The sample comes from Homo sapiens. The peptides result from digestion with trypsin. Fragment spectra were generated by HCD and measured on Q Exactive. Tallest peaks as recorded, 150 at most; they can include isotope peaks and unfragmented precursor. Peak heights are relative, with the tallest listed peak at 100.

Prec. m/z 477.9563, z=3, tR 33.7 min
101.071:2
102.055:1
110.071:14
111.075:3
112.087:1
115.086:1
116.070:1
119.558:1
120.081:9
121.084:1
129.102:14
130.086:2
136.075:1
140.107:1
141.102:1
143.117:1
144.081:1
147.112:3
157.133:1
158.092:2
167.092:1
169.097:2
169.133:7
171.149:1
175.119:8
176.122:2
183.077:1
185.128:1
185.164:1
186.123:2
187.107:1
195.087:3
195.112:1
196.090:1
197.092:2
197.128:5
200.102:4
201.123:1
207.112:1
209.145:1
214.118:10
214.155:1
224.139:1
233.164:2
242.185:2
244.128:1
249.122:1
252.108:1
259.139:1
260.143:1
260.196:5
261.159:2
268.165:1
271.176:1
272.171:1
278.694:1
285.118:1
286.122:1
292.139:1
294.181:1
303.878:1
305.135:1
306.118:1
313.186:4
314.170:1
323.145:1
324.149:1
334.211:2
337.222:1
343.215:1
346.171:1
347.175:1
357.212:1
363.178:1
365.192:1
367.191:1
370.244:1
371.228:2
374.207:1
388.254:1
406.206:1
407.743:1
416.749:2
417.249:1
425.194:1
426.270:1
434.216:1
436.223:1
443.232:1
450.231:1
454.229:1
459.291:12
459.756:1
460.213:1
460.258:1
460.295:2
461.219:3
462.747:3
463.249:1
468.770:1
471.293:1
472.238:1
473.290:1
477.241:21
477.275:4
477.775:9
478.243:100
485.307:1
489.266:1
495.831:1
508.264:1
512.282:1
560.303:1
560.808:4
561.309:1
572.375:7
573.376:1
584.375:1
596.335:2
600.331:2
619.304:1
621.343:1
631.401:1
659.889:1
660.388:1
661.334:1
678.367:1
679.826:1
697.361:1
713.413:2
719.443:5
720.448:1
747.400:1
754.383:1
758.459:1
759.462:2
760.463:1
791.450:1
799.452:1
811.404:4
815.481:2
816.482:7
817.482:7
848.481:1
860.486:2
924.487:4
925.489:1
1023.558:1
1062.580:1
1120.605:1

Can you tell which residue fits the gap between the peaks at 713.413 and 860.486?
The peaks are 147.073 apart, matching phenylalanine (F) with residue mass 147.068.

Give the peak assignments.
y1 (147.11) | y2 (260.20) | y3 (388.25) | y4 (459.29) | y5 (572.38) | y6 (719.44) | y7 (848.48) | y9 (1062.58) | y11(2+) (659.89) | b2 (242.19) | b4 (485.31) | b5 (584.38) | b6 (713.41) | b6(2+) (357.21) | b7 (860.49) | y1-H2O (129.10) | y1-NH3 (130.09) | y3-H2O (370.24) | y3-NH3 (371.23) | int(LAQ) (313.19) | int(LAQL) (426.27) | int(KKDV) (471.29) | int(KDVE) (472.24) | int(VEFL) (489.27) | Imm-Q (101.07) | Imm-E (102.06) | Imm-F (120.08) | Imm-F M+1 (121.08) | y5 M+1 (573.38) | y11(2+) M+1 (660.39) | y6 M+1 (720.45)

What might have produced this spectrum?
1. LKKDVEFLAQLK (prob. 99%)

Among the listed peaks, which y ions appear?
y1, y2, y3, y4, y5, y6, y7, y9 and y11.

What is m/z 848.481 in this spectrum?
The peak at m/z 848.481 is the ion y7, which here means the last 7 residues (EFLAQLK), charge 1+.

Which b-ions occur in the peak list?
b2, b4, b5, b6 and b7.